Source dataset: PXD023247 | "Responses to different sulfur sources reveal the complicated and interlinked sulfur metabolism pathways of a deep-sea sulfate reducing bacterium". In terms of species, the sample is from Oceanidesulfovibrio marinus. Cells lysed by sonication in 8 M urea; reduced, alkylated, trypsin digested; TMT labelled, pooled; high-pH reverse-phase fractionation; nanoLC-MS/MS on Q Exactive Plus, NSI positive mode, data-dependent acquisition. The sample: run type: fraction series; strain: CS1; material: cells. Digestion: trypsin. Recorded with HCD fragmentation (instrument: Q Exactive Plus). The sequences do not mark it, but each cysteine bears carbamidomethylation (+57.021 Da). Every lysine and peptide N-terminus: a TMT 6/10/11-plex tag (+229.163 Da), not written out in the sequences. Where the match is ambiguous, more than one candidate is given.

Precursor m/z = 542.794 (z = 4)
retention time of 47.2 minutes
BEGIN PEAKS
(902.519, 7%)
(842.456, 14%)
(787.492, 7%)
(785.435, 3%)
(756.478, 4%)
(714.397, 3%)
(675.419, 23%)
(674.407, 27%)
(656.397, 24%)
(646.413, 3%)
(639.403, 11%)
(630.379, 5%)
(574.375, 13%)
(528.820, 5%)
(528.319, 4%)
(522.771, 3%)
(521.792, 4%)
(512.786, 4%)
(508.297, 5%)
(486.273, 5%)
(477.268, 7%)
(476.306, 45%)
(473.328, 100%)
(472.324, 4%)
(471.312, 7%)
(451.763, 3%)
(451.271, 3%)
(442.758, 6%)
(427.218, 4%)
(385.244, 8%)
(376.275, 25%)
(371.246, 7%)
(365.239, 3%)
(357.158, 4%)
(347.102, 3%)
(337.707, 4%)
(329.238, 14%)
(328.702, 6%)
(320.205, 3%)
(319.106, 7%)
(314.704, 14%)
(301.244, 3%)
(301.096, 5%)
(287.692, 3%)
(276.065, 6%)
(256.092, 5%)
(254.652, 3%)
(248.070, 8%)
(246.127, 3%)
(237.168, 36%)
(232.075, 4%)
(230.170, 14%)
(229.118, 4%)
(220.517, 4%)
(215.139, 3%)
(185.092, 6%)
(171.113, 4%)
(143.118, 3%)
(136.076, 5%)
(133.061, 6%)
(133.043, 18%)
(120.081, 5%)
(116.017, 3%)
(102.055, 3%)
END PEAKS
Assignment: VFPTLDCASCITTPK
Conf.: near certain, 99%
Competing matches: none
Modifications: only the fixed ones | Formula: C90[13C]8H160N20[15N]2O28S2 | Bond coverage: 9 of 14 | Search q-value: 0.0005 | From protein: CoB--CoM heterodisulfide reductase iron-sulfur subunit A family protein (DQK91_16370, A0A6P1ZHA7) | Species: Oceanidesulfovibrio marinus | Observed mass: 2167.147 Da
Explained peaks:
BEGIN PEAKS
(902.519, 7%) = b6
(842.456, 14%) = ?
(787.492, 7%) = b5
(785.435, 3%) = ?
(756.478, 4%) = ?
(714.397, 3%) = ?
(675.419, 23%) = y4
(674.407, 27%) = b4
(656.397, 24%) = b4-H2O
(646.413, 3%) = a4
(639.403, 11%) = ?
(630.379, 5%) = ?
(574.375, 13%) = y3
(528.820, 5%) = ?
(528.319, 4%) = ?
(522.771, 3%) = ?
(521.792, 4%) = ?
(512.786, 4%) = ?
(508.297, 5%) = ?
(486.273, 5%) = ?
(477.268, 7%) = ?
(476.306, 45%) = b2
(473.328, 100%) = y2
(472.324, 4%) = ?
(471.312, 7%) = ?
(451.763, 3%) = ?
(451.271, 3%) = ?
(442.758, 6%) = ?
(427.218, 4%) = internal PTLD
(385.244, 8%) = ?
(376.275, 25%) = y1
(371.246, 7%) = ?
(365.239, 3%) = ?
(357.158, 4%) = ?
(347.102, 3%) = internal DCA
(337.707, 4%) = ?
(329.238, 14%) = b1
(328.702, 6%) = ?
(320.205, 3%) = ?
(319.106, 7%) = internal CAS
(314.704, 14%) = ?
(301.244, 3%) = a1
(301.096, 5%) = internal CAS-H2O
(287.692, 3%) = y3^2+
(276.065, 6%) = internal DC
(256.092, 5%) = ?
(254.652, 3%) = ?
(248.070, 8%) = internal SC
(246.127, 3%) = ?
(237.168, 36%) = y2^2+
(232.075, 4%) = internal CA
(230.170, 14%) = whole tag
(229.118, 4%) = internal LD
(220.517, 4%) = ?
(215.139, 3%) = internal TL
(185.092, 6%) = ?
(171.113, 4%) = ?
(143.118, 3%) = ?
(136.076, 5%) = ?
(133.061, 6%) = ?
(133.043, 18%) = immonium C(cam)
(120.081, 5%) = immonium F
(116.017, 3%) = ?
(102.055, 3%) = ?
END PEAKS